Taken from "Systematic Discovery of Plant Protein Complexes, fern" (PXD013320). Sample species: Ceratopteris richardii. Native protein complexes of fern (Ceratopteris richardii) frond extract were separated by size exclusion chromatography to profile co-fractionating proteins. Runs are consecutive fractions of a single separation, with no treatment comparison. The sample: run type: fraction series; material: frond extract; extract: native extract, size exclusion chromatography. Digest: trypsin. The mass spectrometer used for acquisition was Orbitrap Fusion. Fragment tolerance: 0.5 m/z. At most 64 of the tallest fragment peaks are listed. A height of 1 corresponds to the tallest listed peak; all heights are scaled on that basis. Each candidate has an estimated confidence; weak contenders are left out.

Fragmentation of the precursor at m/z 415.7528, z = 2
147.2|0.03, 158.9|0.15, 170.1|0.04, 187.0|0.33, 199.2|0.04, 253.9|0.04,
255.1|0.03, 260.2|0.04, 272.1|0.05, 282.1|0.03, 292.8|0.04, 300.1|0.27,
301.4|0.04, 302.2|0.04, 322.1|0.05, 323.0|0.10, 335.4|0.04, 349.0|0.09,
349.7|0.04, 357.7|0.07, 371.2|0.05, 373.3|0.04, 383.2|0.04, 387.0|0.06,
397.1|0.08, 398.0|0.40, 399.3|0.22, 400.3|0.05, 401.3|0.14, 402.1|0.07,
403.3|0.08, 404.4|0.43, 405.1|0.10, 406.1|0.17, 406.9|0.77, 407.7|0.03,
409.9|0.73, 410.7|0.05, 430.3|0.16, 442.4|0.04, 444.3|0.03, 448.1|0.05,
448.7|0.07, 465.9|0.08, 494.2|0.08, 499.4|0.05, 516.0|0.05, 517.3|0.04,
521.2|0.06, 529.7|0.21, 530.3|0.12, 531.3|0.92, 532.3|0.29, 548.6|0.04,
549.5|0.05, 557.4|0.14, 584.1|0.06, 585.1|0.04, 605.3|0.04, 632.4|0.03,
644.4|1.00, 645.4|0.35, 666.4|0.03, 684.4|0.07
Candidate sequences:
1) DALTGILK, probability 99%
Chemical formula: C37H67N9O12; Calculated monoisotopic mass: 829.4909 Da; Matched intensity: 52%; Cleavages seen: 6 of 7; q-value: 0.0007; From protein: glutathione transferase (KP509_24G039000, A0A8T2RU45); Position in protein: 110-117
Peak labels:
147.2,y1
158.9,a2
187.0,b2
260.2,y2
272.1,a3
282.1,b3-H2O
300.1,b3
323.0,y6++
373.3,y3
383.2,b4-H2O
401.3,b4
406.9,prec-H2O++
430.3,y4
531.3,y5
532.3,y5 isotope
644.4,y6
645.4,y6 isotope
666.4,b7-H2O
684.4,b7